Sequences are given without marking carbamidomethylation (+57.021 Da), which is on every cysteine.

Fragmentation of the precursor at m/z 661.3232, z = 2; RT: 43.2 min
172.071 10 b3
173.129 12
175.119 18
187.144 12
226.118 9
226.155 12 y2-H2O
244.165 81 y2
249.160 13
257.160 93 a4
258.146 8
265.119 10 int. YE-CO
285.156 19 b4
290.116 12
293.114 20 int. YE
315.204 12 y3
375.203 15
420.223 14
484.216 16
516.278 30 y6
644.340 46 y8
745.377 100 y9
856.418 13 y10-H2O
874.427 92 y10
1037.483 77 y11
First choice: GGGLYETGAGGSAPK
P(correct): 0.99
Modifications: none
Chemical formula: C56H88N16O21
Calculated mass: 1320.6310 Da
Intensity explained: 82%
Bond coverage: 8 of 14
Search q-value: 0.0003
Measured neutral mass: 1320.632 Da
Residues the ladder does not order: G8-A9, G10-S12, P14-K15

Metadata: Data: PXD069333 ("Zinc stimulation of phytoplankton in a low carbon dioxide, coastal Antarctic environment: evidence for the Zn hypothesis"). Cleavage enzyme: trypsin. MS used: Orbitrap Fusion.